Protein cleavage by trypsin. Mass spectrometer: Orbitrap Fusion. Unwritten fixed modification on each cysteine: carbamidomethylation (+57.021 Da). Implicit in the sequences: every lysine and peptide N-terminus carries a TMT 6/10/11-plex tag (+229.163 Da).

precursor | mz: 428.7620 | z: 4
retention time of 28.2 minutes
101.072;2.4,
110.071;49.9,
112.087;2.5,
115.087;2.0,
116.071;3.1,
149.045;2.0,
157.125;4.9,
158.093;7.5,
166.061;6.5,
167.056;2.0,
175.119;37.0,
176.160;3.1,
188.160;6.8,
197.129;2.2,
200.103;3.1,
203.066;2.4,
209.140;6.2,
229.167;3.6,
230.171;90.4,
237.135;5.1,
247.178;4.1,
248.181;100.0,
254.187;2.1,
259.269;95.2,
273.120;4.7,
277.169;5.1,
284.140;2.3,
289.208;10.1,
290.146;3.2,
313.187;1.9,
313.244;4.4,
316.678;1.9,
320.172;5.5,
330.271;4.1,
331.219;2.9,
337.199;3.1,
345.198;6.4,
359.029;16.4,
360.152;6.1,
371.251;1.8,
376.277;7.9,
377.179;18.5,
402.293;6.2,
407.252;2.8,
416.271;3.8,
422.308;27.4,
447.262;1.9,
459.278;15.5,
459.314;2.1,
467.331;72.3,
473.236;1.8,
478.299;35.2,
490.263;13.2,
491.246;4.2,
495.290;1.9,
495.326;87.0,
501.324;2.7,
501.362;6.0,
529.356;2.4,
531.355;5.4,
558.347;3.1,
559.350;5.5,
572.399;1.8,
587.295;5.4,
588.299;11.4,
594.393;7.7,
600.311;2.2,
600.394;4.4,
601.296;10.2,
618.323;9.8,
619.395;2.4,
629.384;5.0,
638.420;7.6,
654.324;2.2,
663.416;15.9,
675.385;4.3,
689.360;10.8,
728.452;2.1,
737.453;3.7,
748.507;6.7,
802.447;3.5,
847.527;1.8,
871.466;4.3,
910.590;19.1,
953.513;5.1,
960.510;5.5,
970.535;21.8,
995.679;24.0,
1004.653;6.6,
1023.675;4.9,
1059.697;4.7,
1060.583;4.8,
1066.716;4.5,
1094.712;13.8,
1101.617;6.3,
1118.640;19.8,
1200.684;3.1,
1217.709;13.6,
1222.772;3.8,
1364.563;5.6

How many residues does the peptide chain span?
11 residues in total.

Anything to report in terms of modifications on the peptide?
The answer is no.

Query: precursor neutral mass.
1711.019 Da, from (m/z − 1.00728) × 4.

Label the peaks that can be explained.
mz,ion
101.072,immonium Q
110.071,immonium H
112.087,immonium R-NH3
158.093,y1-NH3
175.119,y1
230.171,intact tag
273.120,y2-NH3
290.146,y2
313.187,internal-IAQ
360.152,y3-NH3
377.179,y3
473.236,y4-NH3
490.263,y4
600.311,y5-H2O
601.296,y5-NH3
618.323,y5
689.360,y6
802.447,y7
871.466,y8-H2O
910.590,b4
970.535,y9-H2O
995.679,a5
1023.675,b5
1066.716,a6
1094.712,b6
1222.772,b7

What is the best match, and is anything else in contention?
KHVSIAQLSDR [firm]

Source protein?
Aspartate aminotransferase (aspB, P53001), residues 214 to 224.